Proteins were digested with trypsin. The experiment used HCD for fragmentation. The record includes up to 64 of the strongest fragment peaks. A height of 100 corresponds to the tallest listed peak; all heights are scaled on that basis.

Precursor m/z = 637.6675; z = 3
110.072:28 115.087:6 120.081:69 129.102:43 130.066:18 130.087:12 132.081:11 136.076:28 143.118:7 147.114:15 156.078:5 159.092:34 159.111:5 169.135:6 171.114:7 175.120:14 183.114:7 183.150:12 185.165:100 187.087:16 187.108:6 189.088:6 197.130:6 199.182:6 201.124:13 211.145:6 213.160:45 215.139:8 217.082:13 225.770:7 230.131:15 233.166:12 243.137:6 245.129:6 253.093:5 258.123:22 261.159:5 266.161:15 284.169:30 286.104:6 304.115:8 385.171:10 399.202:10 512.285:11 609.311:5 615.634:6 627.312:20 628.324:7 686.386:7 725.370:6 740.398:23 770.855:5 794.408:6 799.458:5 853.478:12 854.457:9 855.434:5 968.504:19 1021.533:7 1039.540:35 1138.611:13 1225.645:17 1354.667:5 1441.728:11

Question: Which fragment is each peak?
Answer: y(1) +K = 147.114, y(2) +H = 284.169, y(3) +D = 399.202, y(4) +L = 512.285, y(5) +D = 627.312, y(6) +L = 740.398, y(7) +L = 853.478, y(8) +D = 968.504, y(9) +A = 1039.540, y(10) +V = 1138.611, y(11) +S = 1225.645, y(12) +E = 1354.667, y(13) +S = 1441.728, b(2) +LV = 213.160, y(1)-H2O = 129.102, y(1)-NH3 = 130.087, y(2)-H2O = 266.161, y(5)-H2O = 609.311, y(9)-H2O = 1021.533, b(8)-H2O = 854.457, a(2) = 185.165, VA-CO internal = 143.118, VA internal = 171.114, SV internal = 187.108, SE-CO internal = 189.088, SE internal = 217.082, AW-CO internal = 230.131, DH internal = 253.093, AW internal = 258.123, SES-H2O internal = 286.104, SES internal = 304.115, immonium H = 110.072, immonium W = 159.092

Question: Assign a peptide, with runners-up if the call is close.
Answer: LVAWSESVADLLDLDHK
Confidence: almost certain

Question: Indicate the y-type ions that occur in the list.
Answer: y1, y2, y3, y4, y5, y6, y7, y8, y9, y10, y11, y12 and y13.